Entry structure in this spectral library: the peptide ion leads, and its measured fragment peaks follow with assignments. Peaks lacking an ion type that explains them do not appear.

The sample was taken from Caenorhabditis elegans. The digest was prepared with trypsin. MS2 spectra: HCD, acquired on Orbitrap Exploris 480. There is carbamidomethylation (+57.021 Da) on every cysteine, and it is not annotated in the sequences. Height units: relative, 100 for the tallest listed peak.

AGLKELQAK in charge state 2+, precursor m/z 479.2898
1. 129.066	5 <b2>
2. 129.102	100 <y1-H2O>
3. 130.086	16 <y1-NH3>
4. 147.112	26 <y1>
5. 201.124	5 <y2-NH3>
6. 218.148	22 <y2>
7. 242.150	5 <b3>
8. 346.211	5 <y3>
9. 350.206	8 <y6-NH3^2+>
10. 358.716	16 <y6^2+>
11. 415.258	12 <y7^2+>
12. 443.769	31 <y8^2+>
13. 459.291	10 <y4>
14. 470.780	4 <p-NH3^2+>
15. 499.285	10 <b5>
16. 570.330	8 <y5-H2O>
17. 588.331	28 <y5>
18. 612.374	10 <b6>
19. 716.420	27 <y6>
20. 740.424	8 <b7>
21. 811.471	4 <b8>
22. 886.542	4 <y8>
Match confidence: 0.99

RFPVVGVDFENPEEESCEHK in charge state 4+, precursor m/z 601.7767
1. 120.080	68 <immonium F>
2. 129.101	53 <y1-H2O>
3. 147.112	26 <y1>
4. 201.120	13 <b3^2+>
5. 304.171	23 <b2>
6. 392.146	12 <int DFE>
7. 472.303	11 <a4>
8. 500.293	100 <b4>
9. 571.368	16 <a5>
10. 572.725	28 <y9^2+>
11. 573.234	18 <y4>
12. 599.363	30 <b5>
13. 629.750	18 <y10^2+>
14. 656.387	75 <b6>
15. 767.807	13 <y12^2+>
16. 825.325	18 <y13^2+>
17. 1144.453	61 <y9>
18. 1258.508	14 <y10>
Match confidence: 0.99

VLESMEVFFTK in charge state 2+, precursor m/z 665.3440
1. 120.080	25 <immonium F>
2. 129.101	8 <y1-H2O>
3. 147.112	10 <y1>
4. 185.164	100 <a2>
5. 213.159	40 <b2>
6. 243.133	11 <int LE>
7. 342.202	10 <b3>
8. 395.226	14 <y3>
9. 542.292	19 <y4>
10. 641.360	10 <y5>
11. 770.403	13 <y6>
12. 988.479	24 <y8>
13. 1117.518	42 <y9>
14. 1230.586	7 <y10>
Match confidence: 0.99